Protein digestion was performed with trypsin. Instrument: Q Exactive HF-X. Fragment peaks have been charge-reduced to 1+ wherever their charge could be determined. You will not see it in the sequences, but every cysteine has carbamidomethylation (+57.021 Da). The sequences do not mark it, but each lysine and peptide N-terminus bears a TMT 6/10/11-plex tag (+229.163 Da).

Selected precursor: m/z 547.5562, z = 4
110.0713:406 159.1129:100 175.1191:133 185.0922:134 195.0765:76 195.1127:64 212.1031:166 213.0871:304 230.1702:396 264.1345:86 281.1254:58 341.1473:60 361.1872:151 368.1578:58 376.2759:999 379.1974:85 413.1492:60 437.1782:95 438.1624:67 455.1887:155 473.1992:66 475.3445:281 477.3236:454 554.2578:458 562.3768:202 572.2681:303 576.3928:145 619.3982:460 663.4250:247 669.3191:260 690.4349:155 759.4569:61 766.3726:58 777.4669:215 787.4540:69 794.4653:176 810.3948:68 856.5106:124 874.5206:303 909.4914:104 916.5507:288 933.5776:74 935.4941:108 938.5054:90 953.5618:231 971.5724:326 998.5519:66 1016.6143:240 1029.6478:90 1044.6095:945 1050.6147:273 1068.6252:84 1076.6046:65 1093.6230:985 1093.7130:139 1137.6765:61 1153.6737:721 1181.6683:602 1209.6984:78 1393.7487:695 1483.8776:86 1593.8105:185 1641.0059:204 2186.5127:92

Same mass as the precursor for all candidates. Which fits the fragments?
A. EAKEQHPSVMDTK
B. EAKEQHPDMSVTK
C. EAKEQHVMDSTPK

Candidate B. Looking at matched b and y ions, we get 6 for A, 10 for B and 4 for C.

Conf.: confident
Fragment annotation: 376.2759 is y1 | 477.3236 is y2 | 576.3928 is y3 | 663.4250 is y4 | 794.4653 is y5 | 909.4914 is y6 | 916.5507 is b4 | 1044.6095 is b5 | 1181.6683 is b6 | 1393.7487 is b8 | 1593.8105 is b10-H2O | 1016.6143 is a5 | 1153.6737 is a6 | 110.0713 is imm. H | 230.1702 is cleaved tag